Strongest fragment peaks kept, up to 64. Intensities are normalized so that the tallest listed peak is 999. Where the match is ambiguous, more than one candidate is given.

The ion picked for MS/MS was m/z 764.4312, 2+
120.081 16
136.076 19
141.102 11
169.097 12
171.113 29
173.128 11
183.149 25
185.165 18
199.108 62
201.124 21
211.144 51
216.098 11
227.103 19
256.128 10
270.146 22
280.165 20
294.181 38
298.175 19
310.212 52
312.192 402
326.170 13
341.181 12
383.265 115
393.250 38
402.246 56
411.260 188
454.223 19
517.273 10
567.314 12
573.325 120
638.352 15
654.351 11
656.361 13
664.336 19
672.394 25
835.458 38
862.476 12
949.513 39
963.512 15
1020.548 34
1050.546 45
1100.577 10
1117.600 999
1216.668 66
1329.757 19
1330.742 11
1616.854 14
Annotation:
- 120.08: imm. F
- 141.10: internal PA-CO
- 169.10: internal PA
- 171.11: a2
- 183.15: internal PL-CO
- 199.11: b2
- 211.14: internal PL
- 256.13: internal PAS
- 294.18: b3-H2O
- 310.21: internal PLV
- 312.19: b3
- 383.27: a4
- 393.25: b4-H2O
- 402.25: y4
- 411.26: b4
- 517.27: y5
- 664.34: y6
- 862.48: y8
- 949.51: y9
- 1020.55: y10
- 1100.58: y11-NH3
- 1117.60: y11
- 1216.67: y12
- 1329.76: y13
Assignment: TPLVPASVVFDLGGR [99%]
Chemical formula: C70H114N18O20 | Theoretical neutral mass: 1526.8457 Da | Error: +1.4 ppm | Matched intensity: 82% | Bond coverage: 9 of 14 | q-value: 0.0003 | Measured neutral mass: 1526.848 Da

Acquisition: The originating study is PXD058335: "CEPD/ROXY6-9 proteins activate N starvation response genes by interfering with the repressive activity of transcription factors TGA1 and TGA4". Sample from Arabidopsis thaliana. Sample conditions: strain: Col-0; material: root; treatment: biotin 150 µM, 1 h; extract: streptavidin pull-down of biotinylated proteins. Proteins were subjected to digestion with trypsin. The peptides were measured on Q Exactive HF. Charge deconvolution was applied to those fragments whose charge was readable.